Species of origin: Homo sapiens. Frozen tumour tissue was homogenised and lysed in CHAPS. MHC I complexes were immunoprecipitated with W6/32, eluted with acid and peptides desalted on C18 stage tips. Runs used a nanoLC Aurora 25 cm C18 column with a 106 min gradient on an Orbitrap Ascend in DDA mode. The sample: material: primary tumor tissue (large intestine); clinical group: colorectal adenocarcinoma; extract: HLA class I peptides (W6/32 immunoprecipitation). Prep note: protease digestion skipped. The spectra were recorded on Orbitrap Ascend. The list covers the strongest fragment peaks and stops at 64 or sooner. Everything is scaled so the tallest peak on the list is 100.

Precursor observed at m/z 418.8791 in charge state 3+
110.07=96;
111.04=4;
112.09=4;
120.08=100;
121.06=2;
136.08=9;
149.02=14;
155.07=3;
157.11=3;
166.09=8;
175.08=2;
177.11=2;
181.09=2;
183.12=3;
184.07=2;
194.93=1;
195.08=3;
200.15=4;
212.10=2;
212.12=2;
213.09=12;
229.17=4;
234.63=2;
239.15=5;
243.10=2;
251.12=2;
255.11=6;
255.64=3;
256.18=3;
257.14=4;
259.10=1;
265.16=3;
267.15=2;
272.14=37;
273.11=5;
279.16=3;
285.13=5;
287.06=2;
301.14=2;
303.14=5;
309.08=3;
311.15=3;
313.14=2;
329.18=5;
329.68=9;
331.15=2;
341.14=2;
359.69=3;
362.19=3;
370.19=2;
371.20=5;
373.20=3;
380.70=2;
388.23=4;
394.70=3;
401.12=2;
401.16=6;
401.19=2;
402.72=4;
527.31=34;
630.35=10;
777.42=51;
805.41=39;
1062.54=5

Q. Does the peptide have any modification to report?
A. No.

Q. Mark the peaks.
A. 166.09 = y1 +F; 303.14 = y2 +H; 272.14 = b2 +RD; 371.20 = b3 +V; 527.31 = b4 +R; 329.68 = b5++ +M; 805.41 = b6 +F; 285.13 = y2-H2O; 255.11 = b2-NH3; 255.64 = b4-NH3++; 394.70 = b6-NH3++; 777.42 = a6; 256.18 = int VR; 110.07 = immonium H; 112.09 = immonium R-NH3; 120.08 = immonium F

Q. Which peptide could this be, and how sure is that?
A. RDVRMFFHF
Certainty: 99%

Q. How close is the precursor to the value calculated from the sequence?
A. From the calculated m/z, 418.8782, an error of +2.1 ppm follows.

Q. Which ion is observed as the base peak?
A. m/z 120.08: immonium F, the immonium ion of phenylalanine.

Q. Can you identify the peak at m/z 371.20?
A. Identity of m/z 371.20: b3 - the first 3 residues (RDV), charge 1+.

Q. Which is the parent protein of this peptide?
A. Cold shock domain-containing protein E1 (CSDE1, O75534), residues 368 to 376.